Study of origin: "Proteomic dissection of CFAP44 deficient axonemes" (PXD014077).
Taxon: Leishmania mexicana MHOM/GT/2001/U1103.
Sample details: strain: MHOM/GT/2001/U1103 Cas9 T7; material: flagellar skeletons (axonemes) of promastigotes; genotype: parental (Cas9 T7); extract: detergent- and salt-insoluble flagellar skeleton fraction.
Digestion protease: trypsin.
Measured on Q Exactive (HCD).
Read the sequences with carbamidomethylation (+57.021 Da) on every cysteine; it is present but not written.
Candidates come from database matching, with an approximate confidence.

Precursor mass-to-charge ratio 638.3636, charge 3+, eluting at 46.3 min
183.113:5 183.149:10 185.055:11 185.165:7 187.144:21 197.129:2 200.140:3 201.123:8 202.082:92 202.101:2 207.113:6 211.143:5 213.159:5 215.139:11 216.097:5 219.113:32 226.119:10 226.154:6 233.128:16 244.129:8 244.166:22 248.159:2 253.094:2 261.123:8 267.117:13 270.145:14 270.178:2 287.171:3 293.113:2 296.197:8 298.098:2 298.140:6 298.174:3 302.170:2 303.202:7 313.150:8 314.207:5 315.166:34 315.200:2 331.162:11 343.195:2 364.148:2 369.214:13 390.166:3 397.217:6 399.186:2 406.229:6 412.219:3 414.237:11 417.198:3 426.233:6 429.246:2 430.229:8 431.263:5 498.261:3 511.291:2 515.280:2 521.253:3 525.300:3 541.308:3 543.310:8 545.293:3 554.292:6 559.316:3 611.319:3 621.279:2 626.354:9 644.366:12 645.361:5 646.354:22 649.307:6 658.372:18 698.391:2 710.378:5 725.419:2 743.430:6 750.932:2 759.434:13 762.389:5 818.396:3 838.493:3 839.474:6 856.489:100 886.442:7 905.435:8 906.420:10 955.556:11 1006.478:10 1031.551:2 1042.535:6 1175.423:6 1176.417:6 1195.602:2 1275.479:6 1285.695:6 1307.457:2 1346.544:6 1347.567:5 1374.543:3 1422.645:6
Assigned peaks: y3 +GVK = 303.202; y4 +Q = 431.263; y5 +Q = 559.316; y6 +S = 646.354; y7 +L = 759.434; y8 +P = 856.489; y9 +V = 955.556; y12 +SDK = 1285.695; b2 +SN = 202.082; b3 +L = 315.166; b4 +V = 414.237; b5 +T = 515.280; y8-17 = 839.474; b2-17 = 185.055; b3-17 = 298.140; b5-17 = 498.261; a3 = 287.171; int. LVT-18 = 296.197; int. PLS = 298.174; int. TLS = 302.170; int. SDK-18 = 313.150; int. LVT = 314.207; int. SDK = 331.162; int. DKV = 343.195; int. TLSD = 417.198; int. PLSQ = 426.233; int. SDKV = 430.229; int. PLSQQ = 554.292
Top candidate: SNLVTLSDKVPLSQQGVK
Estimated probability: 99%
Competing matches: -
Chemical formula: C83H145N23O28; Monoisotopic mass: 1912.0629 Da; Precursor error: +3.1 ppm; Share of listed intensity explained: 46%; Cleavages seen: 12 of 17